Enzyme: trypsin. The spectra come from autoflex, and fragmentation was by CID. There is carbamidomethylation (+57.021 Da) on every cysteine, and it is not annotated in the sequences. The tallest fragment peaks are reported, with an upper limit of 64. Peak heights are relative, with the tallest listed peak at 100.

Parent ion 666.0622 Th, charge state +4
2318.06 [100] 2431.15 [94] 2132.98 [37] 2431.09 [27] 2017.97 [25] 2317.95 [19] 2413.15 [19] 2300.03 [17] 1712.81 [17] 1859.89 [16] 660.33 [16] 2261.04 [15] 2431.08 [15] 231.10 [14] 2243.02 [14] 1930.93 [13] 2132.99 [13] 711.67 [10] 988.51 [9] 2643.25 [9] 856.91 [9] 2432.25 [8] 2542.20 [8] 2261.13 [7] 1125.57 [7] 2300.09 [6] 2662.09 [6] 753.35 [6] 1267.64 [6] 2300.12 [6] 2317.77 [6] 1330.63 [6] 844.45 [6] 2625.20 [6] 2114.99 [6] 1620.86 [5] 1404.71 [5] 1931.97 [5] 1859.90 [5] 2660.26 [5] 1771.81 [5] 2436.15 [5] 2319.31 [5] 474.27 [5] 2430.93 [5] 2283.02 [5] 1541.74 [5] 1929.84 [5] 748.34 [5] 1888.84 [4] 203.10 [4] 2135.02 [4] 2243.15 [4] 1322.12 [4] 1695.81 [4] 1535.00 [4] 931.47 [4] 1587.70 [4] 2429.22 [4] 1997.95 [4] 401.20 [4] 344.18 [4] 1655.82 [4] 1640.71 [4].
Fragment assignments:
- 474.27: y4
- 660.33: y6 +GE
- 844.45: y8 +AL
- 931.47: y9 +S
- 988.51: y10 +G
- 1125.57: y11 +H
- 1267.64: y13 +AA
- 1404.71: y14 +H
- 1541.74: y15 +H
- 1655.82: y16 +N
- 1712.81: y17 +G
- 856.91: y17++
- 1859.89: y18 +F
- 1930.93: y19 +A
- 2017.97: y20 +S
- 2132.98: y21 +D
- 711.67: y21+++
- 2261.04: y22 +Q
- 2318.06: y23 +G
- 2431.15: y24 +I
- 231.10: b2 +TE
- 344.18: b3 +I
- 401.20: b4 +G
- 1888.84: b19
- 1695.81: y17-NH3
- 2114.99: y21-H2O
- 2243.02: y22-H2O
- 2413.15: y24-H2O
- 2542.20: y25-H2O
- 2300.03: b23-NH3
- 203.10: a2
Ranking: {"TEIGQDSAFGNHHAAHGSALGEEGIR": "very high"}
Modifications: none; Molecular formula: C111H169N37O40; Explained intensity: 69%; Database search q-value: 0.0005; Measured neutral mass: 2660.220 Da